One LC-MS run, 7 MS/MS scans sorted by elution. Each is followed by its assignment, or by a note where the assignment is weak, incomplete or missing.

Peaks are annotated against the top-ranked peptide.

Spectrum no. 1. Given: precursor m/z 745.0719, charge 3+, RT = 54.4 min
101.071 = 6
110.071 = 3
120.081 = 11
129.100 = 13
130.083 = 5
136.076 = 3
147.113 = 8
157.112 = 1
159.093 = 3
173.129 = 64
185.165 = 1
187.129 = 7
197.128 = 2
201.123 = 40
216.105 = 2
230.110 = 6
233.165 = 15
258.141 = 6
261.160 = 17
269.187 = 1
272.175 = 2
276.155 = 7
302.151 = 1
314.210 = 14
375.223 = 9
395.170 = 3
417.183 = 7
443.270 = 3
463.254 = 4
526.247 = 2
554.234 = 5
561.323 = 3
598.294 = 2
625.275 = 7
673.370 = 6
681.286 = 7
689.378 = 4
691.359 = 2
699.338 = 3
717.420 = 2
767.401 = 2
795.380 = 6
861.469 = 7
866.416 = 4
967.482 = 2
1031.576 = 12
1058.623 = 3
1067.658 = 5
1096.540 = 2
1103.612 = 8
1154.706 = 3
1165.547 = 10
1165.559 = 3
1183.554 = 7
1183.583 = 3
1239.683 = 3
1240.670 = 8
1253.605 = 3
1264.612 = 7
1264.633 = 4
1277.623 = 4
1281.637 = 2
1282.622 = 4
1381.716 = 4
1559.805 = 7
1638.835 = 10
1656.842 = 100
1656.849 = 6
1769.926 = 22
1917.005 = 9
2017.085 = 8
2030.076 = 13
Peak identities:
- y1 +K, 147.113
- y2 +E, 276.155
- y3 +V, 375.223
- y5 +SV, 561.323
- y6 +Q, 689.378
- y8 +AT, 861.469
- y10 +GI, 1031.576
- y12 +HA, 1239.683
- b4, 463.254
- y2-18, 258.141
- Imm-Q, 101.071
- Imm-H, 110.071
- Imm-F, 120.081
What it could be:
- TTLFIPGFDHAGIATQSVVEK selected as M+2 (confidence 90%)
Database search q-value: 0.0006

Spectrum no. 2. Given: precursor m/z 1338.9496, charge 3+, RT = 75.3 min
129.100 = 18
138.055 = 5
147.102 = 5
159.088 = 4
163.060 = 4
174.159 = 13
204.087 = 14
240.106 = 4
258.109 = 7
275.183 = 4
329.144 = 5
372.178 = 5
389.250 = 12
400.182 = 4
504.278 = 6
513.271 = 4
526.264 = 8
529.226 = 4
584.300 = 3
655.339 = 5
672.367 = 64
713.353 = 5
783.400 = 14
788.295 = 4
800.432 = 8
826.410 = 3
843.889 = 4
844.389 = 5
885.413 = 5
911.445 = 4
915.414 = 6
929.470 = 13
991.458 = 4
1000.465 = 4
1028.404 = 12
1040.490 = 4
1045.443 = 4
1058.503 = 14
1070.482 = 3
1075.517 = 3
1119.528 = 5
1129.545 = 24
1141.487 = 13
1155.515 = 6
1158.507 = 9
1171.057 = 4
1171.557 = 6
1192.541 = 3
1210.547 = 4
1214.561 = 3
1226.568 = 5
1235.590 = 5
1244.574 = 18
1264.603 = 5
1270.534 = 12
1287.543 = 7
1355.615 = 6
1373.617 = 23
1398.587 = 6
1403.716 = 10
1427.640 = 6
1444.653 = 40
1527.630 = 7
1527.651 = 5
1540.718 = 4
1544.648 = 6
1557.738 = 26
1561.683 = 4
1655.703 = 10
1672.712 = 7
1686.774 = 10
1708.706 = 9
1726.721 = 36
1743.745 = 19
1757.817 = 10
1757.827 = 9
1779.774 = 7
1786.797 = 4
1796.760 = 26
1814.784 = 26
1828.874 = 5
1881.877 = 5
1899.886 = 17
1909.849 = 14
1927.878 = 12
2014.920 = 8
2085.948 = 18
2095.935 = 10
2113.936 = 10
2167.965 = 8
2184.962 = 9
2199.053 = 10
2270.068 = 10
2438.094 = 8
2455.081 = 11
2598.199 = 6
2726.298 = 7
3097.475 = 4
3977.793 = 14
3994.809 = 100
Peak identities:
- y3 +NKK, 389.250
- y4 +D, 504.278
- y6 +PA, 672.367
- y7 +Q, 800.432
- y8 +E, 929.470
- y9 +E, 1058.503
- y10 +A, 1129.545
- y11 +D, 1244.574
- y12 +E, 1373.617
- y13 +A, 1444.653
- y14 +L, 1557.738
- y15 +E, 1686.774
- y15(2+), 843.889
- y16 +A, 1757.817
- y17 +A, 1828.874
- y18 +A, 1899.886
- y19 +D, 2014.920
- y20 +A, 2085.948
- y21 +I, 2199.053
- y22 +A, 2270.068
- y23(2+) +A, 1171.057
- y25 +EQ, 2598.199
- y26 +Q, 2726.298
- y29 +ELE, 3097.475
- y34(3+), 1214.561
- b7, 788.295
- b10 +KEL, 1158.507
- b11 +E, 1287.543
- b13 +QE, 1544.648
- b14 +Q, 1672.712
- b15 +A, 1743.745
- b16 +A, 1814.784
- b17 +I, 1927.878
- b19 +AD, 2113.936
- b20 +A, 2184.962
- y6-17, 655.339
- y7-17, 783.400
- y8-18, 911.445
- y9-18, 1040.490
- y11-18, 1226.568
- y12-18, 1355.615
- y13-17, 1427.640
- y14-17, 1540.718
- y18-18, 1881.877
- b9-17, 1028.404
- b10-17, 1141.487
- b11-17, 1270.534
- b12-17, 1398.587
- b13-17, 1527.630
- b14-17, 1655.703
- b15-17, 1726.721
- b16-18, 1796.760
- b17-18, 1909.849
- b18-17(2+), 991.458
- b19-18, 2095.935
- b20-17, 2167.965
- b22-17(2+), 1155.515
- b23-18, 2438.094
- a16, 1786.797
- int. EQ, 258.109
- int. EQA, 329.144
- int. ELE, 372.178
- int. EQAA, 400.182
- int. PADNK, 526.264
- y15(2+) 13C, 844.389
- y23(2+) 13C, 1171.557
What it could be:
- QGWGDDEKELEQEQAAIADAAAELAEDAEEQPADNKK selected as M+2 (confidence 99%)
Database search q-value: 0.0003

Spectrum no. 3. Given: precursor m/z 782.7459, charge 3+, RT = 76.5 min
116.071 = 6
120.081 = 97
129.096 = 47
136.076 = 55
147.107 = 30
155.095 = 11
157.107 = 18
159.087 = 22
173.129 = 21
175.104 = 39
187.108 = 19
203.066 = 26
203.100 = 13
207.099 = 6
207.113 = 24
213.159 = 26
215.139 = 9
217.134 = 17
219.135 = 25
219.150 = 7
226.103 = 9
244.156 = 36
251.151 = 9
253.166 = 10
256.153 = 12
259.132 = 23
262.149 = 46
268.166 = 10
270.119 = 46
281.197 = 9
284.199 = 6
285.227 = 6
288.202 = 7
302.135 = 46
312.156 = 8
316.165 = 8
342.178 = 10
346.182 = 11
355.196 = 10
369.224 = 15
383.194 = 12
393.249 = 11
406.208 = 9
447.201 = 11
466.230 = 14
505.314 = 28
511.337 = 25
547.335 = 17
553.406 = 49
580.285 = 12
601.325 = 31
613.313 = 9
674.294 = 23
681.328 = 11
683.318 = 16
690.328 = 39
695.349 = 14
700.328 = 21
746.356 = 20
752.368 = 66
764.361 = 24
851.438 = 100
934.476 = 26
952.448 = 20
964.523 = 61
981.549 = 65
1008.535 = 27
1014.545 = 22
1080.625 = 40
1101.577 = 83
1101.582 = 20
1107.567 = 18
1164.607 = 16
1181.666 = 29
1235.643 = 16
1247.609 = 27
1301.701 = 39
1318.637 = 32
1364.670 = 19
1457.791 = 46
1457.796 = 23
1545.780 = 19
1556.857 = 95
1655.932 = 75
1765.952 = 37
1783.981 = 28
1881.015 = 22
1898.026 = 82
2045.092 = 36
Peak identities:
- y3 +GNR, 346.182
- y6 +SYV, 695.349
- y7 +G, 752.368
- y8 +V, 851.438
- y9 +I, 964.523
- y10 +H, 1101.582
- y12 +SI, 1301.701
- y13 +K(fo), 1457.791
- y14 +V, 1556.857
- y15 +V, 1655.932
- y16 +Q, 1783.981
- y17 +N, 1898.026
- y18 +F, 2045.092
- b2 +SD, 203.066
- b3 +V, 302.135
- y1-18, 157.107
- y17-17, 1881.015
- y18-17(2+), 1014.545
- int. IV, 213.159
- int. IH, 251.151
- int. NQV, 342.178
- Imm-F, 120.081
- Imm-Y, 136.076
What it could be:
- SDVFNQVVK(fo)SIHIVGSYVGNR (confidence 90%)
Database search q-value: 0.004

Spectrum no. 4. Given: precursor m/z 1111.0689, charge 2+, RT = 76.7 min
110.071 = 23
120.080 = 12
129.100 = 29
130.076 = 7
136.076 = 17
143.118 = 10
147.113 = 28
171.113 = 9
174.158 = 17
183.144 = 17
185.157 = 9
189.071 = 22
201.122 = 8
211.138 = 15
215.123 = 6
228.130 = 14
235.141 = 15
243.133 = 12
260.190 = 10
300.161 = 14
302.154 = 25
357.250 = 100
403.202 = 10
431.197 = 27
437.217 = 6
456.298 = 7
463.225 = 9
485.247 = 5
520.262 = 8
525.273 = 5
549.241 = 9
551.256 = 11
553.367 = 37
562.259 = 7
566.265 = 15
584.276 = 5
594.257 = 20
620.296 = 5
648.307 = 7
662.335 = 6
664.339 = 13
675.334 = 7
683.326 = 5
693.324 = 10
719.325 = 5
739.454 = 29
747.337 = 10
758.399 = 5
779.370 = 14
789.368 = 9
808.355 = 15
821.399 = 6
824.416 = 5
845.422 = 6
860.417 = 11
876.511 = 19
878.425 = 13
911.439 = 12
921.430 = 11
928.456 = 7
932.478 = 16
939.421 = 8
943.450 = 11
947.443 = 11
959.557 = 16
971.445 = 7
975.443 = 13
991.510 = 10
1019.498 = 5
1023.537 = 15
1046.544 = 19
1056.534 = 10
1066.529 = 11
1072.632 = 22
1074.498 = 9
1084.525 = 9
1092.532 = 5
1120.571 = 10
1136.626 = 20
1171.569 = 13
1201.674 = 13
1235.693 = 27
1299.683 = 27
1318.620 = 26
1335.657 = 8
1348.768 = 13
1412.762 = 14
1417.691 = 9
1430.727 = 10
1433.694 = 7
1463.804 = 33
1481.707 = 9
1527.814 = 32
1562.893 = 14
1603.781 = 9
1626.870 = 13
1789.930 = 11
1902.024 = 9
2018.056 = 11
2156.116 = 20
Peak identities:
- y1 +K, 147.113
- y3 +PL, 357.250
- y5 +PV, 553.367
- y6 +W, 739.454
- y7 +H, 876.511
- y8 +M(ox), 1023.537
- y9 +L, 1136.626
- y10 +Y, 1299.683
- y11 +L, 1412.762
- y12 +D, 1527.814
- y13 +V, 1626.870
- y14 +Y, 1789.930
- b2 +MG, 189.071
- b3 +L, 302.154
- b4 +E, 431.197
- b5 +Y, 594.257
- b6 +V, 693.324
- b7 +D, 808.355
- b8 +L, 921.430
- b12, 1481.707
- y9-64, 1072.632
- y10-64, 1235.693
- y11-64, 1348.768
- y12-64, 1463.804
- b12-64, 1417.691
- a4, 403.202
- a5, 566.265
- int. HWPV, 520.262
- Imm-H, 110.071
- Imm-Y, 136.076
What it could be:
- MGLEYVDLYLM(ox)HWPVPLK selected as M+1 (confidence 99%)
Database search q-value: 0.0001

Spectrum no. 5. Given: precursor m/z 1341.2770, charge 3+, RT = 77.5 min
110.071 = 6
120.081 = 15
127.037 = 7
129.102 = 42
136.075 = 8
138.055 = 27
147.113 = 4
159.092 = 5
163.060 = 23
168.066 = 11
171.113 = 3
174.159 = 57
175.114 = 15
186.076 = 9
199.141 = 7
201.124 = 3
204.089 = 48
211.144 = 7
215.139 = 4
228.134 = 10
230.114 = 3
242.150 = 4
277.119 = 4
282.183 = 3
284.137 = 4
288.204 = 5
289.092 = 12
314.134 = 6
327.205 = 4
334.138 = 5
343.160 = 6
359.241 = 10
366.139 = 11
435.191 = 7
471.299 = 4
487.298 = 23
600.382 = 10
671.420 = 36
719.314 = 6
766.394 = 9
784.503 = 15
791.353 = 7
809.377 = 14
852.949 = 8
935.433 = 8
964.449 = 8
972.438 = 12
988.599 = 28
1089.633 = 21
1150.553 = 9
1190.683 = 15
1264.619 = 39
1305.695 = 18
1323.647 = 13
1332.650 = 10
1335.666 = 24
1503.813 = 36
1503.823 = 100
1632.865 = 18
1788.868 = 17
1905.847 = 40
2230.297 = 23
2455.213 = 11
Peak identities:
- y2 +IR, 288.204
- y3 +A, 359.241
- y4 +Q, 487.298
- y5 +I, 600.382
- y6 +A, 671.420
- y7 +I, 784.503
- y9 +GF, 988.599
- y10 +T, 1089.633
- y11 +T, 1190.683
- y12 +D, 1305.695
- y14 +PT, 1503.813
- y15 +E, 1632.865
- b7, 809.377
- b8 +Y, 972.438
- b3-18, 334.138
- b4-18, 435.191
- b7-18, 791.353
- int. PTD, 314.134
- Imm-F, 120.081
- Imm-Y, 136.075
What it could be:
- YSTTENLYNADESSMDM(ox)LTGFEPTDTTGFIAIQAIR selected as M+3 (confidence 40%)
- YSTTENLYNADESSM(ox)DMLTGFEPTDTTGFIAIQAIR selected as M+3 (confidence 25%)
- YSTTENLYN(deam)ADESSM(ox)DMLTGFEPTDTTGFIAIQAIR selected as M+2 (confidence 20%)

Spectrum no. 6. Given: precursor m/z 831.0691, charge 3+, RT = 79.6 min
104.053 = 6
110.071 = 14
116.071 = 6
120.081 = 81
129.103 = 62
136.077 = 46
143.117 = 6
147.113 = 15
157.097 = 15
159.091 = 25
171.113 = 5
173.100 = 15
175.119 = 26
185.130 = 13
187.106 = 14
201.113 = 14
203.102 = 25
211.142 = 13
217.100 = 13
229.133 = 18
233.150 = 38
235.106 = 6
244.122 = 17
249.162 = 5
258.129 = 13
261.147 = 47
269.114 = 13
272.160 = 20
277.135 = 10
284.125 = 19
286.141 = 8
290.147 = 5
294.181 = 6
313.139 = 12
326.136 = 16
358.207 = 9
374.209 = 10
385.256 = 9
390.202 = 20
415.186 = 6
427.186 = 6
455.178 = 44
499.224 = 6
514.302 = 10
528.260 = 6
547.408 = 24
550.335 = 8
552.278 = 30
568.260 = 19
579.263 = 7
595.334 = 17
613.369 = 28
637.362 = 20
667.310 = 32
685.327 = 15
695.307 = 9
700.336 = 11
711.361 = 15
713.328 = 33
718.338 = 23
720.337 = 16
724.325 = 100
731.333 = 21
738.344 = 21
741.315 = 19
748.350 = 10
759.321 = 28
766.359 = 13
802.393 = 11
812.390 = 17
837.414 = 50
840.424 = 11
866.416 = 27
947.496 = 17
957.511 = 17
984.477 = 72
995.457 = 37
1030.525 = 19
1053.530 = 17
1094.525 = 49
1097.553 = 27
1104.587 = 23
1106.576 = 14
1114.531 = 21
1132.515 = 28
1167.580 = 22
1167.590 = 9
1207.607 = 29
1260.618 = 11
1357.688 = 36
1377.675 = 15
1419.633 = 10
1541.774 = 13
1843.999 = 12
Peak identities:
- y1 +R, 175.119
- y2 +D, 290.147
- y4 +YV, 552.278
- y5 +D, 667.310
- y6 +G, 724.325
- y7 +L, 837.414
- y8 +F, 984.477
- y9 +L, 1097.553
- y10 +Y, 1260.618
- y11 +P, 1357.688
- b3 +LFE, 390.202
- b7, 718.338
- b11, 1132.515
- b7-18, 700.336
- int. EVG, 286.141
- int. PYL, 374.209
- Imm-F, 120.081
- Imm-Y, 136.077
What it could be:
- LFEVGGDPSETPYLFLGDYVDR selected as M+2 (confidence 99%)
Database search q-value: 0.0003

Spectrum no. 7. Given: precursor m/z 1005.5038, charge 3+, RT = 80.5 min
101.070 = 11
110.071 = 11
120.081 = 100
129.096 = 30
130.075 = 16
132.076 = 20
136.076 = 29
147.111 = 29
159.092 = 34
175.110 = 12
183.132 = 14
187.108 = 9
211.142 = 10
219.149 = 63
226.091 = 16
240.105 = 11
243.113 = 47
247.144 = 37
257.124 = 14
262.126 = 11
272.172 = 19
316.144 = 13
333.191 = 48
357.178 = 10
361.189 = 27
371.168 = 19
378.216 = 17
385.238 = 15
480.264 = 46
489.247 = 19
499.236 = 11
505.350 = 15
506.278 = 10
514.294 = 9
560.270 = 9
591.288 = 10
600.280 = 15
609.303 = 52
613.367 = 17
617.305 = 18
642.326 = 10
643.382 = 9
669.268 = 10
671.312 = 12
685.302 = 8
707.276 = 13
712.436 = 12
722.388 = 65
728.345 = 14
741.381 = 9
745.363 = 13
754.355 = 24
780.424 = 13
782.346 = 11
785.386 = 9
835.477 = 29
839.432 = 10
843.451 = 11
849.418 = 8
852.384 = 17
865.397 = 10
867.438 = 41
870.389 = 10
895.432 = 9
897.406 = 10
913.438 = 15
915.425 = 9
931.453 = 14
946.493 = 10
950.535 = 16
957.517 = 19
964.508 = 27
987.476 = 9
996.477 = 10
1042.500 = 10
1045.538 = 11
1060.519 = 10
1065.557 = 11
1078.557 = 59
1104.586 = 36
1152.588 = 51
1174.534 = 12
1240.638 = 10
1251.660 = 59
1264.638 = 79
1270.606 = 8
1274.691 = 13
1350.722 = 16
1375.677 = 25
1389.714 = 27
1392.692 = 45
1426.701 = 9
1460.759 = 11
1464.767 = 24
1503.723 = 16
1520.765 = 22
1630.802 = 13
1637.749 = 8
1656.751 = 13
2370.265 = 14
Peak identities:
- y2 +PR, 272.172
- y4 +EI, 514.294
- y5 +V, 613.367
- y6 +V, 712.436
- y8 +NM, 957.517
- y9 +F, 1104.586
- y11 +GI, 1274.691
- b7, 754.355
- b8 +I, 867.438
- b11 +PLY, 1240.638
- b13 +AD, 1426.701
- b8-18, 849.418
- Imm-H, 110.071
- Imm-F, 120.081
- Imm-Y, 136.076
What it could be:
- PVSAFHDIPLYADEANGIFNMVVEIPR (confidence 90%)
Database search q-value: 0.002

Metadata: Digested with trypsin.